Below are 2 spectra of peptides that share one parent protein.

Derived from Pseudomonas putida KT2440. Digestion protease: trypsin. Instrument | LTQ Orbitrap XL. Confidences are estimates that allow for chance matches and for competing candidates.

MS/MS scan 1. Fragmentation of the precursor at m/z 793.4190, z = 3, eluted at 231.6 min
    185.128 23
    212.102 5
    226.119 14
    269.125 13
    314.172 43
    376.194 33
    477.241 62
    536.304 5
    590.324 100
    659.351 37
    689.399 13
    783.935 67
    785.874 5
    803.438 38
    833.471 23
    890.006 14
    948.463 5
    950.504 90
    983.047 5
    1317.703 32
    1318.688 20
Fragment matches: 376.194 -> y4 | 477.241 -> y5 | 689.399 -> y7 | 803.438 -> y8 | 950.504 -> y9 | 1317.703 -> y13 | 659.351 -> y13++ | 185.128 -> b2 | 314.172 -> b3 | 590.324 -> b5 | 948.463 -> b9 | 212.102 -> int PN | 269.125 -> int PNG
Hits:
- LAEIYTEAGLPNGVFNVLTGSGR (strong)

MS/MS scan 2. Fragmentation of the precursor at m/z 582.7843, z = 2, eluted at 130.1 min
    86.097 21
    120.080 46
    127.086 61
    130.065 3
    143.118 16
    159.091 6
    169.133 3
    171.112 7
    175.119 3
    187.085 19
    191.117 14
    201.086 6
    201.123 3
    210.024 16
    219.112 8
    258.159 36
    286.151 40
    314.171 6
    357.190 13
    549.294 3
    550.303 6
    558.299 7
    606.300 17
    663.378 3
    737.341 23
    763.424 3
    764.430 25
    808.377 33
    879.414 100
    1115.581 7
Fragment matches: 175.119 -> y1 | 606.300 -> y5 | 737.341 -> y6 | 808.377 -> y7 | 879.414 -> y8 | 286.151 -> b2 | 357.190 -> b3 | 258.159 -> a2 | 159.091 -> Imm-W
Hits:
- VWAAMTAMQR (very strong)

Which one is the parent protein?
Betaine aldehyde dehydrogenase (betB, Q88CW7).

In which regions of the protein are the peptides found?
VWAAMTAMQR (59-68), LAEIYTEAGLPNGVFNVLTGSGR (188-210).

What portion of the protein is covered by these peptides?
The sequence coverage is 33 of 490 residues, equal to 7%.